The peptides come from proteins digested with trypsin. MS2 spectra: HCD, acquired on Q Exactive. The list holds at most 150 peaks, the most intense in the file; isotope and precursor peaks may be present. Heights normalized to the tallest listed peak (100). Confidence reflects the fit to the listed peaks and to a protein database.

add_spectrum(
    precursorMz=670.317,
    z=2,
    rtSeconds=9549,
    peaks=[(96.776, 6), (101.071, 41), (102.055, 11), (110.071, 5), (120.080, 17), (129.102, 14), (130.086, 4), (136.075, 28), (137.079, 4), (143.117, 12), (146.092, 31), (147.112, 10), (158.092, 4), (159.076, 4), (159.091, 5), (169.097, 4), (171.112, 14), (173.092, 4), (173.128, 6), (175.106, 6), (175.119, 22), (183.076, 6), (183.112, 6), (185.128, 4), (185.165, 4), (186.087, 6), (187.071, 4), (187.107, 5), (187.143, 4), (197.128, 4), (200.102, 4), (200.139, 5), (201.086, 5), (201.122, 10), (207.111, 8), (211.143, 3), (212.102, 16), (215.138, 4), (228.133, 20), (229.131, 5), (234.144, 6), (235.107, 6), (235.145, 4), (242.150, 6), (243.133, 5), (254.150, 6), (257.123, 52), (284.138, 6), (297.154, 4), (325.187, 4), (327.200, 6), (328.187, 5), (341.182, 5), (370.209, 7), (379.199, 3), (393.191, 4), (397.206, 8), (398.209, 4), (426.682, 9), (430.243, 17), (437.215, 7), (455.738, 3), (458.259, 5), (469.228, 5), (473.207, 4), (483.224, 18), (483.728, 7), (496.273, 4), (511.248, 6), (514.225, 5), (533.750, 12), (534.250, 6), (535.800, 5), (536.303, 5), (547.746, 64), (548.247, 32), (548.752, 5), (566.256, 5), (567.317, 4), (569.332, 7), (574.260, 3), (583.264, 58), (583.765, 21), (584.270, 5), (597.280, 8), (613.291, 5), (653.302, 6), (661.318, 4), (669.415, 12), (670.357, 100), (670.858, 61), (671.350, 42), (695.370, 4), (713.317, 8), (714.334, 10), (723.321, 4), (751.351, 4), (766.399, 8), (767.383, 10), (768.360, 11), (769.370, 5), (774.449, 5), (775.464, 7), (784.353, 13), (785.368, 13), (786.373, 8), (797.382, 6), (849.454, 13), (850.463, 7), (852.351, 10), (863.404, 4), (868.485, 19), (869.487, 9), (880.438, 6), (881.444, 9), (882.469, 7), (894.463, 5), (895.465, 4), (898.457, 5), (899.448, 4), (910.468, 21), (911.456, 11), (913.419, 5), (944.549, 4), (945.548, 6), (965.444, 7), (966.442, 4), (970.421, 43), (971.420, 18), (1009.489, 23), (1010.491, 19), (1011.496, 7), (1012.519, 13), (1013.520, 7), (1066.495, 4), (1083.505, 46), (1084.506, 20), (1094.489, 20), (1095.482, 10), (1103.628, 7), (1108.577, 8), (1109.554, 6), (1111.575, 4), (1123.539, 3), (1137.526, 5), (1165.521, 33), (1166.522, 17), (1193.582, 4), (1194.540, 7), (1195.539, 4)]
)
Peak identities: 175.119 y1 +R, 437.215 y3 +FD, 566.256 y4 +E, 713.317 y5 +F, 784.353 y6 +A, 913.419 y7 +E, 970.421 y8 +G, 1083.505 y9 +L, 257.123 b2 +(+57.02)-AQ, 370.209 b3 +L, 1165.521 b10, 158.092 y1-NH3, 548.247 y4-H2O, 1066.495 y9-NH3, 533.750 y9-NH3++, 1194.540 y10-NH3, 597.280 y10-H2O++, 101.071 a1, 229.131 a2, 1137.526 a10, 661.318 precursor-H2O++, 102.055 imm E, 120.080 imm F, 534.250 y9-NH3++ iso1, 971.420 y8 iso1, 1084.506 y9 iso1, 1166.522 b10 iso1, 1195.539 y10-NH3 iso1
Matches:
#1 (+57.02)-AQLGEAFEFDR (prob. 0.70)